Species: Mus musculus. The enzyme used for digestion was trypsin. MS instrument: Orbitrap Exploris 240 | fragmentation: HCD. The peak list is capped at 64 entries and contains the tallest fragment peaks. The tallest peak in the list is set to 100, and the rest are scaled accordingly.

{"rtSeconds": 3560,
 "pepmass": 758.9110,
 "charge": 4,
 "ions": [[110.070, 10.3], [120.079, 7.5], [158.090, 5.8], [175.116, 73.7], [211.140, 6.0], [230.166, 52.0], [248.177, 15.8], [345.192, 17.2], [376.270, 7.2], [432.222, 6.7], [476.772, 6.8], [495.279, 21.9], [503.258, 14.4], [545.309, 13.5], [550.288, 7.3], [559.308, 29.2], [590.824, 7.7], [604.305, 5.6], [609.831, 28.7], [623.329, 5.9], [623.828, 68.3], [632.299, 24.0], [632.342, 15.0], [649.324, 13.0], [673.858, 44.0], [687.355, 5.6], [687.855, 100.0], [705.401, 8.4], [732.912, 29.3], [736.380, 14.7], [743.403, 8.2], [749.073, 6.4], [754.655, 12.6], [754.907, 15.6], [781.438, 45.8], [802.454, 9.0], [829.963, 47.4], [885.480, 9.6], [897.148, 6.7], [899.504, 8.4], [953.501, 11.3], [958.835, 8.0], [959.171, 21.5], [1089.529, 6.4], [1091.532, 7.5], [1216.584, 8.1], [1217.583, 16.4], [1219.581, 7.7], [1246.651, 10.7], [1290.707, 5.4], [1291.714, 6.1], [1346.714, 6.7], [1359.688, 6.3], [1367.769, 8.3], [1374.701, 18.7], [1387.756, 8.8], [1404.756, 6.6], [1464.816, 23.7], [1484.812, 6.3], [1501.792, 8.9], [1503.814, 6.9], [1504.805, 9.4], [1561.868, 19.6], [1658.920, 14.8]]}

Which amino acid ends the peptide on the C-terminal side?
Arginine (R).

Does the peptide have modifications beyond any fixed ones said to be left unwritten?
Yes, this peptide carries a TMT 6/10/11-plex tag on the N-terminus, a TMT 6/10/11-plex tag on K5 and a TMT 6/10/11-plex tag on K14.

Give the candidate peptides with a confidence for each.
(+229.16)-DSAEK(+229.16)QEQPPPSYK(+229.16)PLFLDR - very strong

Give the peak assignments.
b8^2+ at 687.855, y1 at 175.116, b7^2+ at 623.828, tag ion at 230.166, y12^2+ at 829.963, y11^2+ at 781.438, y10^2+ at 732.912, b6^2+ at 559.308, b4 at 632.299, y10 at 1464.816, b5^2+ at 495.279, y11 at 1561.868, b8 at 1374.701, b1 at 345.192, precursor-NH3^4+ isotope at 754.907, y12 at 1658.920, b9^2+ at 736.380, b3 at 503.258, precursor-NH3^4+ at 754.655, b19^3+ at 953.501, b7 at 1246.651, y13-NH3^2+ at 885.480, internal PPSYK(+229.16) at 802.454, internal PPPSYK(+229.16) at 899.504, internal PSYK(+229.16) at 705.401, y9 at 1367.769, y6-NH3 at 743.403, Imm-F at 120.079, y4 at 550.288, a8 at 1346.714, b2 at 432.222, internal PL at 211.140, y1-NH3 at 158.090, a4 at 604.305

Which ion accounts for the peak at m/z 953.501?
The ion b19^3+ accounts for m/z 953.501: the first 19 residues (DSAEKQEQPPPSYKPLFLD), charge 3+.

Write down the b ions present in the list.
b1, b2, b3, b4, b5, b6, b7, b8, b9 and b19.

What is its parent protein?
Proline-rich protein 7 (Prr7, Q3V0I2), residues 184 to 203.

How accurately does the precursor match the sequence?
The computed m/z is 758.9220; the error is therefore -14.4 ppm.